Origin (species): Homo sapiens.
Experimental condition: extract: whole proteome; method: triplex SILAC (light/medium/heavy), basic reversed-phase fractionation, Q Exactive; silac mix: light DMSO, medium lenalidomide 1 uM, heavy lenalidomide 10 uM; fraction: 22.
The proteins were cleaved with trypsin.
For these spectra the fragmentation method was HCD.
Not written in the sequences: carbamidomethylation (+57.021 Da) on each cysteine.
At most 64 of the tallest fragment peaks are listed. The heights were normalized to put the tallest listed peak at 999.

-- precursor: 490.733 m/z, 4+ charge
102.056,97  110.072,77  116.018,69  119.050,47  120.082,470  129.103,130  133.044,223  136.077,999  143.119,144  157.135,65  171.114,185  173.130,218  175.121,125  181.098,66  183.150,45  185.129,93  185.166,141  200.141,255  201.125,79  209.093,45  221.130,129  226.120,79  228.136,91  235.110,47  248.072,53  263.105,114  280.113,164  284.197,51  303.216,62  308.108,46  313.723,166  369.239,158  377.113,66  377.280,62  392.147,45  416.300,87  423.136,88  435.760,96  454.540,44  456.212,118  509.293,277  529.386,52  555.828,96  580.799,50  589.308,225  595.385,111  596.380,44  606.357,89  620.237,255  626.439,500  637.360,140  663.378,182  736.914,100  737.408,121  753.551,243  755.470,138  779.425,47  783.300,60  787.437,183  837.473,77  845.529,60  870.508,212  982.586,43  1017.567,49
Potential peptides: {"DKSCEYCFDEPLLKR": "99%"}
Modifications: only the fixed ones | Formula: C84H130N22O28S2 | Calculated monoisotopic mass: 1958.8866 Da | Intensity explained: 59% | Cleavages seen: 9 of 14 | Residues the ladder does not order: D1-E5, D9-E10
Fragment matches: [(102.056, "immonium E"), (120.082, "immonium F"), (133.044, "immonium C(cam)"), (136.077, "immonium Y"), (175.121, "y1"), (200.141, "y3-NH3^2+"), (226.120, "b2-H2O"), (235.110, "FD-CO internal"), (248.072, "SC internal"), (263.105, "FD internal"), (280.113, "CF-CO internal"), (303.216, "y2"), (308.108, "CF internal"), (313.723, "y5^2+"), (369.239, "y6-H2O^2+"), (377.113, "SCE internal"), (392.147, "FDE internal"), (416.300, "y3"), (423.136, "CFD internal"), (435.760, "y7^2+"), (509.293, "y8^2+"), (529.386, "y4"), (580.799, "y9-NH3^2+"), (589.308, "y9^2+"), (620.237, "b5"), (626.439, "y5"), (783.300, "b6"), (870.508, "y7"), (1017.567, "y8")]